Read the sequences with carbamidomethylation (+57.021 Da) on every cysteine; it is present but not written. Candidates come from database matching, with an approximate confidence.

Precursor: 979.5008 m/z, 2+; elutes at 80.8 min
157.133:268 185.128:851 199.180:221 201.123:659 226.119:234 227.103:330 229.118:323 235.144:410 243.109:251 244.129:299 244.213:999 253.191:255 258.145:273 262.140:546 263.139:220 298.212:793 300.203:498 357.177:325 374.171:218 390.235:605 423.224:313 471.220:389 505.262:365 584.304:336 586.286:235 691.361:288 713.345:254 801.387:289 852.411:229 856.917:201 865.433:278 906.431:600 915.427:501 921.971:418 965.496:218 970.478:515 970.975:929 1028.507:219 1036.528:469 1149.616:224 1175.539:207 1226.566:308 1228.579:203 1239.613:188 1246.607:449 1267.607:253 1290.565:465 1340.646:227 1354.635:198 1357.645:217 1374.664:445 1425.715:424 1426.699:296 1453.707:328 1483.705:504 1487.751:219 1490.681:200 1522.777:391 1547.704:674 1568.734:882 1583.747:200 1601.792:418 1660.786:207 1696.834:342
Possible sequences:
1. LAILGSIDM[+15.9949]LNNTYFEK [99%]
Modified residues: oxidation on M9 | Formula: C88H140N20O28S | Calculated mass: 1956.9867 Da | Precursor mass error: +0.2 ppm | Taxon: Entamoeba histolytica | Observed mass: 1956.987 Da | Residues whose order the peaks leave open: L1-A2, S6-I7, N11-T13, F15-K17
Peak assignments:
157.133 268 a2
185.128 851 b2
199.180 221 ?
201.123 659 ?
226.119 234 ?
227.103 330 ?
229.118 323 ?
235.144 410 ?
243.109 251 ?
244.129 299 ?
244.213 999 ?
253.191 255 ?
258.145 273 y2-H2O
262.140 546 ?
263.139 220 ?
298.212 793 b3
300.203 498 ?
357.177 325 ?
374.171 218 ?
390.235 605 ?
423.224 313 y3
471.220 389 ?
505.262 365 ?
584.304 336 ?
586.286 235 y4
691.361 288 ?
713.345 254 ?
801.387 289 ?
852.411 229 ?
856.917 201 ?
865.433 278 ?
906.431 600 ?
915.427 501 y7
921.971 418 ?
965.496 218 ?
970.478 515 ?
970.975 929 ?
1028.507 219 y8
1036.528 469 ?
1149.616 224 ?
1175.539 207 y9
1226.566 308 y10-CH4SO
1228.579 203 ?
1239.613 188 ?
1246.607 449 ?
1267.607 253 ?
1290.565 465 y10
1340.646 227 ?
1354.635 198 ?
1357.645 217 ?
1374.664 445 ?
1425.715 424 ?
1426.699 296 ?
1453.707 328 ?
1483.705 504 y13-CH4SO
1487.751 219 ?
1490.681 200 y12
1522.777 391 ?
1547.704 674 y13
1568.734 882 ?
1583.747 200 ?
1601.792 418 ?
1660.786 207 y14
1696.834 342 ?

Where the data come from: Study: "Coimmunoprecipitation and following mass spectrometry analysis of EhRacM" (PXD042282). The material is from Entamoeba histolytica HM-1:IMSS. Sample conditions: strain: HM-1:IMSS; material: trophozoites; genotype: empty vector (pEhEx-HA mock); treatment: DSP crosslinking; medium: BIS medium; extract: anti-HA co-immunoprecipitation eluate. Enzymatic digestion was performed using trypsin. Measured on Orbitrap Fusion Lumos.